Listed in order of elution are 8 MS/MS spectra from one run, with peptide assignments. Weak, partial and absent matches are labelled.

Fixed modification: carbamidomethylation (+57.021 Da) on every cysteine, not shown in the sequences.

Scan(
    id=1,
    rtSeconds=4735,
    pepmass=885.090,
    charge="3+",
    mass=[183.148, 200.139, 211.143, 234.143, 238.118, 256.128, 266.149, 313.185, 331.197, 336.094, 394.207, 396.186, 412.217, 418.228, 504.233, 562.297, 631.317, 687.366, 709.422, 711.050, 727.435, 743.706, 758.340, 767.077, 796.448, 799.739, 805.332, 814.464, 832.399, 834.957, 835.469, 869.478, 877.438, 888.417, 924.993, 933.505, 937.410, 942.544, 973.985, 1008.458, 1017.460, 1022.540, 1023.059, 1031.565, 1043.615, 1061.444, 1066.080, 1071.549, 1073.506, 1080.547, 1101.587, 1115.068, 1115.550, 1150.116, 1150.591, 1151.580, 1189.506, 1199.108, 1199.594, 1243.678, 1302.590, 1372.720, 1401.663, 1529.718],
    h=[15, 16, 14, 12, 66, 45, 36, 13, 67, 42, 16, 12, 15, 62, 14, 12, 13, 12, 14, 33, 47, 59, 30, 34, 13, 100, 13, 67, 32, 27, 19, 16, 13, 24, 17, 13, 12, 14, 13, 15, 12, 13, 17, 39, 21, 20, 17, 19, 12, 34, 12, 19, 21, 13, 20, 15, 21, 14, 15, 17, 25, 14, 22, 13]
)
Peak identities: 183.15 PL-CO internal, 200.14 AK internal, 211.14 PL internal, 234.14 y2, 238.12 b3-H2O, 256.13 b3, 313.19 y3-H2O, 331.20 y3, 336.09 PAS(ph) internal, 396.19 b5-H3PO4, 418.23 y4, 709.42 y7-H2O, 727.44 y7, 796.45 y8-H2O, 814.46 y8, 832.40 y23(3+), 834.96 y16(2+), 869.48 y17-H3PO4(2+), 933.51 y18-H3PO4(2+), 942.54 y9, 973.99 y18-NH3(2+), 1031.57 y20-H3PO4(2+), 1043.62 y10, 1071.55 y20-H2O(2+), 1080.55 y20(2+), 1115.07 y21-H3PO4(2+), 1150.59 y22-H3PO4(2+), 1199.11 y23-H3PO4(2+), 1243.68 y12, 1372.72 y13
First choice: SAPAS(ph)PVQS(ph)PAKEAETKSPLVSPSK - 0.98
PTMs: phosphorylation on S5 and phosphorylation on S9
Chemical formula: C108H183N29O44P2
Bonds covered: 13 of 24
Order taken from the database: S1-A2, A4-S5, P6-S9, P10-K12, A14-E15, P19-V21, S24-K25

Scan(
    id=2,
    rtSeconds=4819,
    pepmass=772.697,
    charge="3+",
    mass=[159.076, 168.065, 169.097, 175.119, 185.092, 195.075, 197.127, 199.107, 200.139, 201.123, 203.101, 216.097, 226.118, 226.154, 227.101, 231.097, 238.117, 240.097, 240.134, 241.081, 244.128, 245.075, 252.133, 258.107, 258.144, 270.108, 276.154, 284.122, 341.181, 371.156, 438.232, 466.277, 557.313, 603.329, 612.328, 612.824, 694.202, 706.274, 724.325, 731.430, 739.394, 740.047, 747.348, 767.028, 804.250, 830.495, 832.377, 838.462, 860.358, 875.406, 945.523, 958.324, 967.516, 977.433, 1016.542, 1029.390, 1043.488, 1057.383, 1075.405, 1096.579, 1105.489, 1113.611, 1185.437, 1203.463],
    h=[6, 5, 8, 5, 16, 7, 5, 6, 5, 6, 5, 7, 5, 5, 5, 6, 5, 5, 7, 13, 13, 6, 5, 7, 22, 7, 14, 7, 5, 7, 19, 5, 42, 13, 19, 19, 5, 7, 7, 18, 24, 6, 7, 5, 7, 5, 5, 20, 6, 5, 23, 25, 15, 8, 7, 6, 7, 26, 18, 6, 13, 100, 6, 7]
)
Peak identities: 159.08 TG internal, 169.10 PA internal, 203.10 a2, 226.12 QP internal, 231.10 b2, 258.14 y2-H2O, 270.11 b3-H2O, 276.15 y2, 284.12 PAD internal, 371.16 b4-H2O, 557.31 y10(2+), 603.33 y5, 612.33 y11-H2O(2+), 612.82 y11-NH3(2+), 731.43 y6, 739.39 y14-NH3(2+), 804.25 b7-H2O, 830.50 y7, 945.52 y8, 958.32 b9-H2O, 977.43 b10-H3PO4, 1043.49 y19(2+), 1075.41 b10, 1096.58 y10-NH3, 1105.49 b11-H3PO4, 1113.61 y10, 1203.46 b11
First choice: ETGTEHS(ph)PGVQPADVKEVVEK - 0.75; ETGT(ph)EHSPGVQPADVKEVVEK - 0.10
Same sequence; the site is what is uncertain.

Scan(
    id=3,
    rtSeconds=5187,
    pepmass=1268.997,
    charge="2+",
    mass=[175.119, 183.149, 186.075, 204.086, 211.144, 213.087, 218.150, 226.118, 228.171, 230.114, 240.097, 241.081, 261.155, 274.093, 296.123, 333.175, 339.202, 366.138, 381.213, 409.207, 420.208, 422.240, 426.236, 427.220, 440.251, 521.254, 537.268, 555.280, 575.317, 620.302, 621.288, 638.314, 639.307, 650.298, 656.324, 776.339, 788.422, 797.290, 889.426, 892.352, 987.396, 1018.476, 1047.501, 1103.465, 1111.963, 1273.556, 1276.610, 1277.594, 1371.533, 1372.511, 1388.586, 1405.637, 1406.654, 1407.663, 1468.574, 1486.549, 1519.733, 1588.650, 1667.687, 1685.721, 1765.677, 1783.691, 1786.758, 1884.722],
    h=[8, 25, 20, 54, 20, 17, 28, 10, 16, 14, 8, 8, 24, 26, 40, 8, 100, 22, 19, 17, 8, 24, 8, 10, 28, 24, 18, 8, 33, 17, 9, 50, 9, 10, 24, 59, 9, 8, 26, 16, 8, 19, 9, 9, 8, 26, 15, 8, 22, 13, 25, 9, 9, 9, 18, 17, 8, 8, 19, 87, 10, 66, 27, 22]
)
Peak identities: 218.15 y2, 296.12 b3-H2O, 333.18 y3, 339.20 PLQ internal, 409.21 b4-H2O, 420.21 y4, 426.24 SPLQ internal, 427.22 b4, 440.25 PLQT internal, 521.25 y5, 537.27 b5-H2O, 555.28 b5, 638.31 b6-H2O, 639.31 b6-NH3, 650.30 y6, 656.32 b6, 776.34 y8-H3PO4, 889.43 y9-H3PO4, 892.35 y17-H3PO4(2+), 987.40 y9, 1018.48 y10-H3PO4, 1111.96 y21-H3PO4(2+), 1371.53 y13-H3PO4, 1486.55 y14-H3PO4, 1783.69 y17-H3PO4, 1884.72 y18-H3PO4
First choice: ESPLQTPAEDGS(ph)EELGS(ph)ETSDAK - 0.99
PTMs: phosphorylation on S12 and phosphorylation on S17
Chemical formula: C96H155N25O51P2
Bonds covered: 9 of 22
Order taken from the database: E1-L4, P7-E14, L15-S17, A22-K23

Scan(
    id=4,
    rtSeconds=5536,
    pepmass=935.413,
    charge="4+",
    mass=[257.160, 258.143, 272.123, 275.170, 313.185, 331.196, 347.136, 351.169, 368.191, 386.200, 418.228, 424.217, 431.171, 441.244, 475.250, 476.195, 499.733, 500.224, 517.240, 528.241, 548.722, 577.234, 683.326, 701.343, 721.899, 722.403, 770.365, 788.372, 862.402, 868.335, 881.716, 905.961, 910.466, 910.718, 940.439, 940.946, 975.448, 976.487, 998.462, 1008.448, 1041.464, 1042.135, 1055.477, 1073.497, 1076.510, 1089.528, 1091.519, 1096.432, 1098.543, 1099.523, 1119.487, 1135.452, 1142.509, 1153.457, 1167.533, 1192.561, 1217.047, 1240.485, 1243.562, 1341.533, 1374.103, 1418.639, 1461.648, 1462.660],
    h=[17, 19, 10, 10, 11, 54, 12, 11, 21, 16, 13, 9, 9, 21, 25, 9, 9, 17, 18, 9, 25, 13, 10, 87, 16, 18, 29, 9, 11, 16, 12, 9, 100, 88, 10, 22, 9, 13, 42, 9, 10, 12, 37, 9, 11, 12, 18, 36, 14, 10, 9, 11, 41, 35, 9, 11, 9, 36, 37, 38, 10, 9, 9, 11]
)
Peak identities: 258.14 b3, 272.12 SPS internal, 313.19 y3-H2O, 331.20 y3, 347.14 SQM internal, 368.19 b4-H2O, 386.20 b4, 418.23 y4, 475.25 y5, 499.73 y10-H3PO4(2+), 517.24 b5, 528.24 y11-H3PO4(2+), 548.72 y10(2+), 577.23 y11(2+), 683.33 y7-H2O, 701.34 y7, 770.37 y8-H3PO4, 868.34 y8, 998.46 y10-H3PO4, 1055.48 y11-H3PO4, 1096.43 y10, 1135.45 y11-H2O, 1142.51 y12-H3PO4, 1153.46 y11, 1167.53 y23-H3PO4(2+), 1240.49 y12, 1243.56 y13-H3PO4, 1341.53 y13, 1374.10 y26(2+), 1461.65 y29-H3PO4(2+)
First choice: GLSQMTTSADTDVDTSKDKTESVTSGPMS(ph)PEGSPSK - 0.90
PTMs: phosphorylation on S29
Chemical formula: C147H245N40O67PS2
Bonds covered: 13 of 35
Order taken from the database: G1-S3, T6-D10, T11-V23, P27-M28, P30-E31, P34-K36

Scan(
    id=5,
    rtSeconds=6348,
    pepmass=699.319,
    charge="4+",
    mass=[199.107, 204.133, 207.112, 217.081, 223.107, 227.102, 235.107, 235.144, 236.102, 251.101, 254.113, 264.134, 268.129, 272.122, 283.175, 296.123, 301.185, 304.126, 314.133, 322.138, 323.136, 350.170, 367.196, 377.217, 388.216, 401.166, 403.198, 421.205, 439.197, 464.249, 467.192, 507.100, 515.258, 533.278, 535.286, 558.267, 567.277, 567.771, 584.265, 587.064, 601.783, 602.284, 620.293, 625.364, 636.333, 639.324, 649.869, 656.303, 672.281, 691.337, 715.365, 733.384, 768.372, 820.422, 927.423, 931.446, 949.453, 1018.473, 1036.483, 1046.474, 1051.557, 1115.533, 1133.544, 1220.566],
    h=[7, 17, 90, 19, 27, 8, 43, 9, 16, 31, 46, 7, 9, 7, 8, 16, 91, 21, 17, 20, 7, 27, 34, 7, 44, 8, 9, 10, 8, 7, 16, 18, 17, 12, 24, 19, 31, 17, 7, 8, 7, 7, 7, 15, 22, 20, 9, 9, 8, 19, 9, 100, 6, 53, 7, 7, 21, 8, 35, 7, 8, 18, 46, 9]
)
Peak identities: 199.11 PT internal, 204.13 y2, 207.11 a2, 217.08 SE internal, 223.11 YS-CO internal, 235.11 b2, 251.10 YS internal, 254.11 SPS-H2O internal, 272.12 SPS internal, 283.18 y3-H2O, 296.12 PSE-H2O internal, 301.19 y3, 304.13 b3-H2O, 314.13 PSE internal, 322.14 b3, 350.17 SYV internal, 367.20 y7(2+), 388.22 y4, 401.17 SPSE internal, 421.21 SYVA internal, 467.19 b4-H2O, 535.29 y5, 558.27 y11-H2O(2+), 567.28 y11(2+), 584.27 b5, 601.78 y12-H2O(2+), 602.28 y12-NH3(2+), 636.33 y6, 715.37 y7-H2O, 733.38 y7, 820.42 y8, 931.45 y9-H2O, 949.45 y9, 1018.47 y10-H2O, 1036.48 y10, 1115.53 y11-H2O, 1133.54 y11, 1220.57 y12
First choice: AYSYVASSS(ph)PPLSPSSPSESPTFSPGK - 0.40; AYSYVASSSPPLSPSS(ph)PSESPTFSPGK - 0.20; AYSYVASSSPPLS(ph)PSSPSESPTFSPGK - 0.15; AYSYVAS(ph)SSPPLSPSSPSESPTFSPGK - 0.10
Same sequence; the site is what is uncertain.

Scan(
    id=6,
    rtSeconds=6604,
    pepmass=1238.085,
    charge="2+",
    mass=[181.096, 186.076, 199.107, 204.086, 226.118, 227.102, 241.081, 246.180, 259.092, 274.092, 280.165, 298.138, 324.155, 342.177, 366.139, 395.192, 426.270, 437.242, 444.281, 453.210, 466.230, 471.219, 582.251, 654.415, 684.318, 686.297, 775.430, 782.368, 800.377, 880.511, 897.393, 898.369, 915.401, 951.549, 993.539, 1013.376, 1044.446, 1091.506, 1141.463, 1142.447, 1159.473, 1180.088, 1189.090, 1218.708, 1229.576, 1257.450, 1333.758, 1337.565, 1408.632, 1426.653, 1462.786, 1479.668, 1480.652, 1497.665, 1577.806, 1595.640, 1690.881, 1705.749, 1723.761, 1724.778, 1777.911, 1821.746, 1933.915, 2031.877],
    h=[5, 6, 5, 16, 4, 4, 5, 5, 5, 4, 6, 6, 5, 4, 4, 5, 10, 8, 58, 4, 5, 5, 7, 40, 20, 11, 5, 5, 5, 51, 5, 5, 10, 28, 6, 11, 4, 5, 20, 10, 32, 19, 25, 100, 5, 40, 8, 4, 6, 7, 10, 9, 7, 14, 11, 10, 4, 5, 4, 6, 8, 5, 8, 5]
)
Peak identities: 181.10 PT-H2O internal, 199.11 PT internal, 227.10 PE internal, 241.08 EE-H2O internal, 246.18 y2, 259.09 EE internal, 298.14 APE internal, 324.16 PEP internal, 342.18 b4-H3PO4, 395.19 APEP internal, 426.27 y4-H2O, 437.24 PEPL internal, 444.28 y4, 471.22 b5-H3PO4, 654.42 y6, 800.38 b8-H3PO4, 880.51 y8, 898.37 b8, 915.40 b9-H3PO4, 951.55 y9, 1013.38 b9, 1044.45 b10-H3PO4, 1159.47 b11-H3PO4, 1189.09 precursor-H3PO4(2+), 1218.71 y12, 1229.58 precursor-NH3(2+), 1257.45 b11, 1426.65 b14-H3PO4, 1462.79 y14, 1497.67 b15-H3PO4, 1577.81 y15, 1595.64 b15, 1690.88 y16, 1723.76 b17-H3PO4, 1724.78 b17-H3PO4 M+1, 1777.91 y17, 1821.75 b17, 1933.92 b19-H3PO4, 2031.88 b19
First choice: KGSS(ph)EESLDEDPGLAPEPLPTVK - 0.60; KGS(ph)SEESLDEDPGLAPEPLPTVK - 0.35
Same sequence; the site is what is uncertain.

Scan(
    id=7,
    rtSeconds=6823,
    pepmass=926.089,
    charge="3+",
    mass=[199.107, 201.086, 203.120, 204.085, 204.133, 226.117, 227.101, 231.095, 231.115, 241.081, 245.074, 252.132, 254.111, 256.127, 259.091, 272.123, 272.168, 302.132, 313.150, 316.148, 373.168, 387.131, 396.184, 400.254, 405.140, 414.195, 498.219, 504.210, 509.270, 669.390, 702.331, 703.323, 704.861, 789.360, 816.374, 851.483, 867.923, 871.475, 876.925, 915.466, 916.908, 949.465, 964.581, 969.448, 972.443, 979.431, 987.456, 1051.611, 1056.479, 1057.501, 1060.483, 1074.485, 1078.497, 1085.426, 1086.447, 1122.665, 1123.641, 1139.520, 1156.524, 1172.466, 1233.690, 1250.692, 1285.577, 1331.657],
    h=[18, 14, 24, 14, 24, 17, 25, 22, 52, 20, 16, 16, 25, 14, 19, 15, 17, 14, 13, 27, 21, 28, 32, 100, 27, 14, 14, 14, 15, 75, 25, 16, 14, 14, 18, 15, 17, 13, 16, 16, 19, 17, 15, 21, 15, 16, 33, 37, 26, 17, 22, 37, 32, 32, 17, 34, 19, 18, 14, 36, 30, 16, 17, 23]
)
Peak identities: 231.10 b2, 256.13 PSA internal, 302.13 b3, 313.15 PSAG internal, 373.17 y3-H2O, 414.20 QGLD internal, 702.33 y6-H3PO4, 789.36 y7-H3PO4, 816.37 b8, 979.43 b9, 987.46 y9-H3PO4, 1060.48 b10-H2O, 1074.49 y10-H3PO4, 1078.50 b10, 1085.43 y9, 1172.47 y10
First choice: TEATQGLDYVPSAGTISPTSS(ph)LEEDK - 0.80; TEATQGLDYVPSAGTISPTS(ph)SLEEDK - 0.05
Same sequence; the site is what is uncertain.

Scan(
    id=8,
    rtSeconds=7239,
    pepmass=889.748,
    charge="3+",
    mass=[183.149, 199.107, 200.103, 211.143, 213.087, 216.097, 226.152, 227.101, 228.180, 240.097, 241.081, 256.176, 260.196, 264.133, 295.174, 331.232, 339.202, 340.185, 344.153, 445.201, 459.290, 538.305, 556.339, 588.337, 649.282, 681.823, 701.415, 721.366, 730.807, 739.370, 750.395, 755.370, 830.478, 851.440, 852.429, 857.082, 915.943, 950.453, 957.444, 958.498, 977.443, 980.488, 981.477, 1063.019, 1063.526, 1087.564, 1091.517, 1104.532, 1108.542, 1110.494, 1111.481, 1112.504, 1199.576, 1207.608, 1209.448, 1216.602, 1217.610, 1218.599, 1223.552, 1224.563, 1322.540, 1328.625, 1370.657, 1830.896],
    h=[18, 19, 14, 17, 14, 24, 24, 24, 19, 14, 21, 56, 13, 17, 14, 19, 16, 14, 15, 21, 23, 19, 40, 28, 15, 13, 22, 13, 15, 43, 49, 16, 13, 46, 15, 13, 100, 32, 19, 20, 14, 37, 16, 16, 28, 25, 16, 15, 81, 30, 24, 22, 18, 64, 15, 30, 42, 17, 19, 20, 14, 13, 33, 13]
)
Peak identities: 183.15 PL-CO internal, 199.11 TP internal, 200.10 AQ internal, 211.14 PL internal, 216.10 b3, 226.15 PK internal, 227.10 PE internal, 344.15 b4, 445.20 b5, 649.28 b12(2+), 681.82 b13-H3PO4(2+), 730.81 b13(2+), 739.37 b8-H3PO4, 750.40 y6, 851.44 y7, 857.08 precursor-H3PO4(3+), 915.94 y15(2+), 950.45 y16-H3PO4(2+), 980.49 y8, 1063.02 y18-H3PO4(2+), 1063.53 y18-H3PO4(2+) M+1, 1091.52 y9-NH3, 1108.54 y9, 1199.58 b12-H3PO4, 1207.61 y10, 1370.66 y11, 1830.90 y15
First choice: SGAQTPKS(ph)PPEHYVQETPLMFSR - 0.99
PTMs: phosphorylation on S8
Chemical formula: C114H176N31O39PS
Bonds covered: 10 of 22
Order taken from the database: S1-A3, P6-S8, P9-H12, P18-R23

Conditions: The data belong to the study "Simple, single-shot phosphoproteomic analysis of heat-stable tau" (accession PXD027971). Species listed for the study: Macaca mulatta and Rattus norvegicus. Sample conditions: material: dorsolateral prefrontal cortex; time: 19.5 years of age; age group: aged, low tau phosphorylation; extract: heat-stable fraction, TiO2 phosphopeptide enrichment. Enzyme: trypsin. Run on Q Exactive.